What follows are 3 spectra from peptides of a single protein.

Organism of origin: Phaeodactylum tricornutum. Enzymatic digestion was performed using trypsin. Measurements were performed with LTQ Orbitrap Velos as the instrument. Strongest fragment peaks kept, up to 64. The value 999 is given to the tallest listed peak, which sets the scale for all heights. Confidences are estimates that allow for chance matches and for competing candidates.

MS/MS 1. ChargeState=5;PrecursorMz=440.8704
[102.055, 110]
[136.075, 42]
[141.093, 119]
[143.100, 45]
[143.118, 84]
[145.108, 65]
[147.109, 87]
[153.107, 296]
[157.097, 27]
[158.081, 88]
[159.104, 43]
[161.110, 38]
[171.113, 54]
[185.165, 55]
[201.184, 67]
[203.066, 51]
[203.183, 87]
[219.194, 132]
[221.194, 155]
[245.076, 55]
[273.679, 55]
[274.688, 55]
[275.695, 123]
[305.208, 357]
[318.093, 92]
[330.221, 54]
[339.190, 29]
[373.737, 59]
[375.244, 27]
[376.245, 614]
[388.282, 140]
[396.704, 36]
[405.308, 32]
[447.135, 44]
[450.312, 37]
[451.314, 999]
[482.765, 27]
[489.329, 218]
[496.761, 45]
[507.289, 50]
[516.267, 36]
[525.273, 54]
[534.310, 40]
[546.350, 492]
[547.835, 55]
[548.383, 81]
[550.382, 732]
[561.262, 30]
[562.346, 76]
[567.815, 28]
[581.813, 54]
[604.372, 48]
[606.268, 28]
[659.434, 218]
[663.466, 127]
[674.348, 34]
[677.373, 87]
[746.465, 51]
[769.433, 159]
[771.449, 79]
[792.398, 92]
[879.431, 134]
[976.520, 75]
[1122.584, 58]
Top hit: (+304.21)-ALGLSDDEK(+304.21)IVK(+304.21) - 99%
Explained peaks:
[102.055, 110] immonium E
[136.075, 42] ?
[141.093, 119] ?
[143.100, 45] ?
[143.118, 84] int LG-CO
[145.108, 65] ?
[147.109, 87] ?
[153.107, 296] ?
[157.097, 27] ?
[158.081, 88] ?
[159.104, 43] ?
[161.110, 38] ?
[171.113, 54] int LG
[185.165, 55] ?
[201.184, 67] ?
[203.066, 51] int SD
[203.183, 87] ?
[219.194, 132] ?
[221.194, 155] ?
[245.076, 55] int DE
[273.679, 55] ?
[274.688, 55] ?
[275.695, 123] y2++
[305.208, 357] intact tag
[318.093, 92] int SDD
[330.221, 54] ?
[339.190, 29] ?
[373.737, 59] ?
[375.244, 27] ?
[376.245, 614] b1
[388.282, 140] ?
[396.704, 36] ?
[405.308, 32] ?
[447.135, 44] int SDDE
[450.312, 37] ?
[451.314, 999] y1
[482.765, 27] ?
[489.329, 218] b2
[496.761, 45] ?
[507.289, 50] ?
[516.267, 36] ?
[525.273, 54] ?
[534.310, 40] ?
[546.350, 492] b3
[547.835, 55] ?
[548.383, 81] y4++
[550.382, 732] y2
[561.262, 30] ?
[562.346, 76] int EK(+304.21)
[567.815, 28] ?
[581.813, 54] ?
[604.372, 48] ?
[606.268, 28] ?
[659.434, 218] b4
[663.466, 127] y3
[674.348, 34] ?
[677.373, 87] int DEK(+304.21)
[746.465, 51] b5
[769.433, 159] b9++
[771.449, 79] y8++
[792.398, 92] int DDEK(+304.21)
[879.431, 134] ?
[976.520, 75] b7
[1122.584, 58] ?

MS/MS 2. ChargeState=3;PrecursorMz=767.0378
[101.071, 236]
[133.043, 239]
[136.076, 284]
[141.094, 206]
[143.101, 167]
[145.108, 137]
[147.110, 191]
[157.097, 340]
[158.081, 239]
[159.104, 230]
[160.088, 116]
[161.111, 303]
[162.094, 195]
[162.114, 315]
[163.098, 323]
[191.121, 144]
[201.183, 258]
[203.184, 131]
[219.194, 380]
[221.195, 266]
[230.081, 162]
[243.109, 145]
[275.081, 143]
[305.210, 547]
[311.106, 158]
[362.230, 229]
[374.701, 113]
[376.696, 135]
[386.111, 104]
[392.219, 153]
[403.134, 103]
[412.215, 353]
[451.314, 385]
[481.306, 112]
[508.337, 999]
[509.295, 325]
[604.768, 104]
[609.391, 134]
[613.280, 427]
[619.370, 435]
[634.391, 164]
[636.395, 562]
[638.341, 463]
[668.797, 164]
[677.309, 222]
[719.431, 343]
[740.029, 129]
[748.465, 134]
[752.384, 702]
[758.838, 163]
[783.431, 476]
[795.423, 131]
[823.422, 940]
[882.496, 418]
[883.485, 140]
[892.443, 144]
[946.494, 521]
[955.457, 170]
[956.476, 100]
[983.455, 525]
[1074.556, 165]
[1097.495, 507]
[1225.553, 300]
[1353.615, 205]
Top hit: (+304.21)-GFENAC(+57.02)NQQYM(+15.99)QGK(+304.21) - 99%
Explained peaks:
[101.071, 236] immonium Q
[133.043, 239] immonium C(cam)
[136.076, 284] immonium Y
[141.094, 206] ?
[143.101, 167] ?
[145.108, 137] ?
[147.110, 191] ?
[157.097, 340] ?
[158.081, 239] ?
[159.104, 230] ?
[160.088, 116] ?
[161.111, 303] ?
[162.094, 195] ?
[162.114, 315] ?
[163.098, 323] ?
[191.121, 144] ?
[201.183, 258] ?
[203.184, 131] ?
[219.194, 380] ?
[221.195, 266] ?
[230.081, 162] ?
[243.109, 145] int NQ
[275.081, 143] int C(+57.02)N
[305.210, 547] intact tag
[311.106, 158] int YM(+15.99)
[362.230, 229] b1
[374.701, 113] ?
[376.696, 135] ?
[386.111, 104] ?
[392.219, 153] y4++
[403.134, 103] ?
[412.215, 353] ?
[451.314, 385] y1
[481.306, 112] a2
[508.337, 999] y2
[509.295, 325] b2
[604.768, 104] ?
[609.391, 134] ?
[613.280, 427] ?
[619.370, 435] y3-NH3
[634.391, 164] ?
[636.395, 562] y3
[638.341, 463] b3
[668.797, 164] ?
[677.309, 222] ?
[719.431, 343] y4-CH4SO
[740.029, 129] ?
[748.465, 134] ?
[752.384, 702] b4
[758.838, 163] ?
[783.431, 476] y4
[795.423, 131] a5
[823.422, 940] b5
[882.496, 418] y5-CH4SO
[883.485, 140] ?
[892.443, 144] ?
[946.494, 521] y5
[955.457, 170] a6
[956.476, 100] ?
[983.455, 525] b6
[1074.556, 165] y6
[1097.495, 507] b7
[1225.553, 300] b8
[1353.615, 205] b9

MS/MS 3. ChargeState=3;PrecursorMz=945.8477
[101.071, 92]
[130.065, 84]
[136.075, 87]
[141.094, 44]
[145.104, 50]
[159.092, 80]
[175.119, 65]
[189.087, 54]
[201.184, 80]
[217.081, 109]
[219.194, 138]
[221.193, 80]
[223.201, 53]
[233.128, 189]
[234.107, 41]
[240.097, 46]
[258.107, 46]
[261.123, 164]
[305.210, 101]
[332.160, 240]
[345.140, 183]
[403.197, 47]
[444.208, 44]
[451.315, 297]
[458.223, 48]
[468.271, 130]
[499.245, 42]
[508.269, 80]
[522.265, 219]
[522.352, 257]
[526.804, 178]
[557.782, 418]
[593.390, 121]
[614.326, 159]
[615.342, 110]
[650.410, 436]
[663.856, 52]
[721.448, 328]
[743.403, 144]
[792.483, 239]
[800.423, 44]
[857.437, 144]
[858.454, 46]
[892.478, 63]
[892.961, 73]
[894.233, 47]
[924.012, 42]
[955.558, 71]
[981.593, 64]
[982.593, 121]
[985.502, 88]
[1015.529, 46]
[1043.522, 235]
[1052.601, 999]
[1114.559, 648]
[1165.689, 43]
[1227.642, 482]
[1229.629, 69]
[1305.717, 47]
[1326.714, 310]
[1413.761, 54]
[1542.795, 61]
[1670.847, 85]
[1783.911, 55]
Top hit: (+304.21)-YFQGGWALVSEQLPYAAGAAK(+304.21) - 99%
Explained peaks:
[101.071, 92] immonium Q
[130.065, 84] ?
[136.075, 87] immonium Y
[141.094, 44] ?
[145.104, 50] ?
[159.092, 80] immonium W
[175.119, 65] ?
[189.087, 54] int SE-CO
[201.184, 80] ?
[217.081, 109] int SE
[219.194, 138] ?
[221.193, 80] ?
[223.201, 53] ?
[233.128, 189] int PY-CO
[234.107, 41] ?
[240.097, 46] int EQ-H2O
[258.107, 46] int EQ
[261.123, 164] int PY
[305.210, 101] intact tag
[332.160, 240] int PYA
[345.140, 183] int SEQ
[403.197, 47] int PYAA
[444.208, 44] int VSEQ
[451.315, 297] y1
[458.223, 48] int SEQL
[468.271, 130] b1
[499.245, 42] ?
[508.269, 80] ?
[522.265, 219] ?
[522.352, 257] y2
[526.804, 178] y8++
[557.782, 418] ?
[593.390, 121] y3
[614.326, 159] ?
[615.342, 110] b2
[650.410, 436] y4
[663.856, 52] ?
[721.448, 328] y5
[743.403, 144] b3
[792.483, 239] y6
[800.423, 44] b4
[857.437, 144] b5
[858.454, 46] ?
[892.478, 63] ?
[892.961, 73] ?
[894.233, 47] ?
[924.012, 42] ?
[955.558, 71] y7
[981.593, 64] ?
[982.593, 121] ?
[985.502, 88] ?
[1015.529, 46] a6
[1043.522, 235] b6
[1052.601, 999] y8
[1114.559, 648] b7
[1165.689, 43] y9
[1227.642, 482] b8
[1229.629, 69] ?
[1305.717, 47] ?
[1326.714, 310] b9
[1413.761, 54] b10
[1542.795, 61] b11
[1670.847, 85] b12
[1783.911, 55] b13

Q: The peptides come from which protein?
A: Transketolase-like pyrimidine-binding domain-containing protein (PTTT1_LOCUS10508, A0A8J9SH34).

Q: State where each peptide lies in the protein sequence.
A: GFENACNQQYMQGK (53-66), YFQGGWALVSEQLPYAAGAAK (141-161), ALGLSDDEKIVK (168-179).

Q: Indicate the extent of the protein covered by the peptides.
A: Of the 753 residues in the protein, the peptides cover 47, or 6%.